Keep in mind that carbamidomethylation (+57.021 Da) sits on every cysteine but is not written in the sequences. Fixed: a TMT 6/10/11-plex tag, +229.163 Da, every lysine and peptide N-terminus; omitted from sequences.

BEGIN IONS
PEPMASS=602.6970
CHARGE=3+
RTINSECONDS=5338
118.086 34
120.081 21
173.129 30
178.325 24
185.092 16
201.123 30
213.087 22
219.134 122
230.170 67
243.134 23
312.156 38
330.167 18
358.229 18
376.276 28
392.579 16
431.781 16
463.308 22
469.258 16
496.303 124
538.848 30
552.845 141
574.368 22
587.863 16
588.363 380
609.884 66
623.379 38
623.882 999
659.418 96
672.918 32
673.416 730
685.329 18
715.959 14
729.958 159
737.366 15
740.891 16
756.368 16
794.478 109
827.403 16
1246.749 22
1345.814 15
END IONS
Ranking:
1. QFKEIAAVIETV - 99%
Elemental formula: C78[13C]8H142N16[15N]2O23
Matched intensity: 83%
Bonds covered: 10 of 11
Protein: COMM domain-containing protein 6 (COMMD6, Q7Z4G1)
Residues: 74-85
Protein's organism: Homo sapiens
Precursor neutral mass: 1805.069 Da
Annotated peaks:
118.086 → y1
219.134 → y2
358.229 → b1
431.781 → b3++
496.303 → b4++
552.845 → b5++
588.363 → b6++
1246.749 → b7
623.882 → b7++
1345.814 → b8
673.416 → b8++
729.958 → b9++
794.478 → b10++
201.123 → y2-H2O
330.167 → y3-H2O
243.134 → internal-EI
120.081 → imm(F)
230.170 → intact tag

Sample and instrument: The sample was prepared from Homo sapiens. Conditions of this sample: material: cultured cells. Protease used: trypsin. The spectra come from Orbitrap Fusion Lumos, and fragmentation was by HCD.